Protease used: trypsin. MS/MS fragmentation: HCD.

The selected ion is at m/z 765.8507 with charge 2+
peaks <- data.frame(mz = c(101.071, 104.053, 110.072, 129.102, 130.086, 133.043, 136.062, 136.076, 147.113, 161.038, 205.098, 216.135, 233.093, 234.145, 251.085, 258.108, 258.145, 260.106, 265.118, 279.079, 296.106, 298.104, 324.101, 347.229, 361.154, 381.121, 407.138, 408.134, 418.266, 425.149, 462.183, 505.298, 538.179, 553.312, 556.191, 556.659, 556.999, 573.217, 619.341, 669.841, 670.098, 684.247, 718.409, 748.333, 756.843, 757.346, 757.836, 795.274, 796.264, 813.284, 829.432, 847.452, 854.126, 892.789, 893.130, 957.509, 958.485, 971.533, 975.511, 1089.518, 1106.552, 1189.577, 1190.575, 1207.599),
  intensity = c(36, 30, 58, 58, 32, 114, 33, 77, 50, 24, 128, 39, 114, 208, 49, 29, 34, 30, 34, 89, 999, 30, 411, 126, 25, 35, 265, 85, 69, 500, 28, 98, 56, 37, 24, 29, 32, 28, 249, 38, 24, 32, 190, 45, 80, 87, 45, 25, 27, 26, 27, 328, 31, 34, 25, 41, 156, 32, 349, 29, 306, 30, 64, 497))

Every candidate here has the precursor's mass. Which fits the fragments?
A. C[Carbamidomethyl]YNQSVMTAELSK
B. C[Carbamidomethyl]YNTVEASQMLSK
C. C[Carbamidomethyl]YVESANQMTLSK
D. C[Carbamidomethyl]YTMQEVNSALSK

Option D. Per candidate, the matched b and y ions number 5 for A, 5 for B, 5 for C and 16 for D.

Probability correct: 99%
Labelled peaks: 147.113 (y(1)), 234.145 (y(2)), 347.229 (y(3)), 418.266 (y(4)), 505.298 (y(5)), 619.341 (y(6)), 718.409 (y(7)), 847.452 (y(8)), 975.511 (y(9)), 1106.552 (y(10)), 1207.599 (y(11)), 324.101 (b(2)), 425.149 (b(3)), 556.191 (b(4)), 684.247 (b(5)), 813.284 (b(6)), 129.102 (y(1)-18), 130.086 (y(1)-17), 216.135 (y(2)-18), 958.485 (y(9)-17), 1089.518 (y(10)-17), 1189.577 (y(11)-18), 1190.575 (y(11)-17), 407.138 (b(3)-18), 538.179 (b(4)-18), 795.274 (b(6)-18), 796.264 (b(6)-17), 133.043 (a(1)), 296.106 (a(2)), 756.843 (prec-18^2+), 258.108 (internal-QE), 260.106 (internal-MQ), 265.118 (internal-YT), 361.154 (internal-TMQ), 101.071 (immonium Q), 104.053 (immonium M), 136.076 (immonium Y), 757.346 (prec-18^2+ isotope)